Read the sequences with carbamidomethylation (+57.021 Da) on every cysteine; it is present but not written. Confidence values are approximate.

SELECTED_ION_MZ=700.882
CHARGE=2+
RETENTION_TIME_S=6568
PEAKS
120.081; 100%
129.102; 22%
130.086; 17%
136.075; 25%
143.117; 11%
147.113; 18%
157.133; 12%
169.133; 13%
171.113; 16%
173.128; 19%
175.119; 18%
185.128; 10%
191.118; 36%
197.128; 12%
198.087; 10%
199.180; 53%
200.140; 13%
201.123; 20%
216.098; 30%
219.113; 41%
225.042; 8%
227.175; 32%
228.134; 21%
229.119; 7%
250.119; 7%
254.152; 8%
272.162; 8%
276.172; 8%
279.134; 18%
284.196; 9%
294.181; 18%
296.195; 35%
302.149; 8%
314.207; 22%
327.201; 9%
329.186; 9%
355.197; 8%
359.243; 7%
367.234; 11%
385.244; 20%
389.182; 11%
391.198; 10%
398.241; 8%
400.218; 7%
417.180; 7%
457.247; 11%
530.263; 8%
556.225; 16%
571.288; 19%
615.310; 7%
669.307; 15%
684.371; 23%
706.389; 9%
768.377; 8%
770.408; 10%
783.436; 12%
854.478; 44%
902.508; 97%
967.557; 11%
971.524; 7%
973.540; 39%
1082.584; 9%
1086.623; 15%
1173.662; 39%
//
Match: FATNIAVLNYFK
Probability: 0.99
Other candidates: none close
Modified residues: none; Explained intensity: 39%; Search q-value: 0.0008; Residues whose order the peaks leave open: F1-A2, T3-N4
Fragment annotation: 147.113: y1 +K, 294.181: y2 +F, 457.247: y3 +Y, 571.288: y4 +N, 684.371: y5 +L, 783.436: y6 +V, 854.478: y7 +A, 967.557: y8 +I, 219.113: b2 +FA, 129.102: y1-H2O, 130.086: y1-NH3, 276.172: y2-H2O, 302.149: b3-H2O, 417.180: b4-NH3, 530.263: b5-NH3, 191.118: a2, 284.196: int. IAV, 327.201: int. VLN, 391.198: int. LNY, 398.241: int. NIAV, 400.218: int. ATNI, 120.081: F immonium, 136.075: Y immonium
Another precursor seems to contribute: ILSIAPVFAEAIR (2+), giving 175.119: y1, 227.175: b2, 314.207: b3, 359.243: y3, 706.389: y6, 902.508: y8, 973.540: y9, 1086.623: y10, 1173.662: y11

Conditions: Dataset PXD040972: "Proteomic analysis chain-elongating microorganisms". Recorded for this sample: organism: Clostridium kluyveri-dominated enrichment culture; material: cell pellet; medium: mineral medium. Proteins were subjected to digestion with trypsin. Acquisition details: instrument Q Exactive, fragmentation HCD.